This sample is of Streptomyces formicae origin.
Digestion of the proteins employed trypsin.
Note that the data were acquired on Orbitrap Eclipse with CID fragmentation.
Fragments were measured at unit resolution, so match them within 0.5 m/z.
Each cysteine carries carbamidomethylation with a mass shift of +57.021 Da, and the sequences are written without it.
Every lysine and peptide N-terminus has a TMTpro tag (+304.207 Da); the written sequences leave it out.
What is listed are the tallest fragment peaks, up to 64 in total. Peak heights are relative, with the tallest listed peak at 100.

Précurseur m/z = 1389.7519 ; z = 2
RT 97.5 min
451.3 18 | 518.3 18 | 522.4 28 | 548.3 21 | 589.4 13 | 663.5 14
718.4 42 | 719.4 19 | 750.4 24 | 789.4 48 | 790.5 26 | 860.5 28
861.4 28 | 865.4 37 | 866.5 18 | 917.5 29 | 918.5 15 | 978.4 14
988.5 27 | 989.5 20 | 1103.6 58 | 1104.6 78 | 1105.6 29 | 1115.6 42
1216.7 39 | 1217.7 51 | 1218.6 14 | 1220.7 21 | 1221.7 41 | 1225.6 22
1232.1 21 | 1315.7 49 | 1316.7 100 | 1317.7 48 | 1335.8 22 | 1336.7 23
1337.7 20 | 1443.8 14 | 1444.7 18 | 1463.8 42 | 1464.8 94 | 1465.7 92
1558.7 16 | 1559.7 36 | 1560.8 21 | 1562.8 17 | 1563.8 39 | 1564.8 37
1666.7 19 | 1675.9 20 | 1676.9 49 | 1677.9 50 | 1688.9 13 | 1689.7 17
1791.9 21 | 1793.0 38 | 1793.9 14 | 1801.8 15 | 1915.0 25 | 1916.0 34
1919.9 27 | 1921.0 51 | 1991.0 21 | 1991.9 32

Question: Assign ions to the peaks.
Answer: 451.3 y1; 518.3 b3; 522.4 y2; 589.4 b4; 718.4 b5; 719.4 b5 M+1; 750.4 y4; 789.4 b6; 790.5 b6 M+1; 860.5 b7; 865.4 y5; 866.5 y5 M+1; 917.5 b8; 918.5 b8 M+1; 978.4 y6; 988.5 b9; 989.5 b9 M+1; 1103.6 b10; 1216.7 b11; 1220.7 y8; 1315.7 b12; 1335.8 y9; 1443.8 b14; 1463.8 y11; 1558.7 b15; 1562.8 y12; 1675.9 y13

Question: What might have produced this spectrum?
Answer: AAAAEAAGADIVGADELIDEVAK, 0.99